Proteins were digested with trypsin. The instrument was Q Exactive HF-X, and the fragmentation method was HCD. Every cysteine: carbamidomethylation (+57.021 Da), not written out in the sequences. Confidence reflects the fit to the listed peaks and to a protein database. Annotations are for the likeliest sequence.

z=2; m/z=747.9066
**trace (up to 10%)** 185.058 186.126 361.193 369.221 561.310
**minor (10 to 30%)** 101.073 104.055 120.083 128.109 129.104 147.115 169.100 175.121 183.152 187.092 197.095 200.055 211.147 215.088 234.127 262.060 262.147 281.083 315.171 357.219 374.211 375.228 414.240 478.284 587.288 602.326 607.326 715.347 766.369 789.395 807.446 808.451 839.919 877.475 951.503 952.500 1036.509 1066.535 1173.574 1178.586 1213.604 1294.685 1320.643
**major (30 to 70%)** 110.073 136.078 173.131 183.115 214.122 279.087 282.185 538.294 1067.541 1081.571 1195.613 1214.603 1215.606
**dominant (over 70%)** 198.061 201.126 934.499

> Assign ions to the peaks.
147.12 y_1+ +K, 375.23 y_3+ +LD, 538.29 y_4+ +Y, 877.48 y_7+ +EPI, 934.50 y_8+ +G, 1081.57 y_9+ +F, 1195.61 y_10+ +N, 1294.69 y_11+ +V, 201.13 b_2+ +VT, 414.24 b_4+ +VN, 561.31 b_5+ +F, 129.10 y_1-H2O+, 357.22 y_3-H2O+, 1178.59 y_10-NH3+, 183.12 b_2-H2O+, 282.19 b_3-H2O+, 173.13 a_2+, 183.15 internal PI-CO, 186.13 internal VN-CO, 211.15 internal PI, 214.12 internal VN, 315.17 internal TVN, 361.19 internal VNF, 374.21 internal PIY, 602.33 internal PIYLD, 120.08 immonium F, 136.08 immonium Y

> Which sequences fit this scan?
VTVNFGEPIYLDK, confident, 99%
Probable co-eluting peptide: M[+15.9949]MFDGSSIEGFVR, 2+, precursor 746.34. Ions: 175.12 y_1+, 279.09 b_2+, 478.28 y_4+, 607.33 y_5+, 807.45 y_7+, 951.50 y_9+, 1066.54 y_10+, 1213.60 y_11+